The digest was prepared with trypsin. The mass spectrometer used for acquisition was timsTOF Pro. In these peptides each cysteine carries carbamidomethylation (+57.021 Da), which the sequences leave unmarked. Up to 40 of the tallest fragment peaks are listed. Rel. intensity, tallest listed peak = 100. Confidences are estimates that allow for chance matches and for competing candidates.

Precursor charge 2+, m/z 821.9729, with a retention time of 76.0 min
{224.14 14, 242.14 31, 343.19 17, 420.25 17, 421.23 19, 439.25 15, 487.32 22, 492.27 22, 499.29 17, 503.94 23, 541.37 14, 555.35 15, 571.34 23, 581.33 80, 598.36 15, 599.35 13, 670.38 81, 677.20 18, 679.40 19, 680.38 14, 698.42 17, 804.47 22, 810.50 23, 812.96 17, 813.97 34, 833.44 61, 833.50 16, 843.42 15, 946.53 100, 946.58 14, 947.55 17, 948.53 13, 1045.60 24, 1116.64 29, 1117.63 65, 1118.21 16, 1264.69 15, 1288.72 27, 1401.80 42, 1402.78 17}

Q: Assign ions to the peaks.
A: b2-18 224.14, b2 242.14, b4-17 439.25, y5 555.35, b6-17 581.33, b6 598.36, y6 670.38, b7-18 679.40, b7-17 680.38, b8 810.50, parent-18(2+) 812.96, y7 833.44, y8 946.53, y9 1045.60, y10 1116.64, y12 1288.72, y13 1401.80

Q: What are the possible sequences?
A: QILTAAVLYDIGLPR, probability 0.99

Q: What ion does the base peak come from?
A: The peak at m/z 946.53 is the ion y8, which here means the last 8 residues (LYDIGLPR), charge 1+.

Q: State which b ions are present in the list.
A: b2, b6 and b8.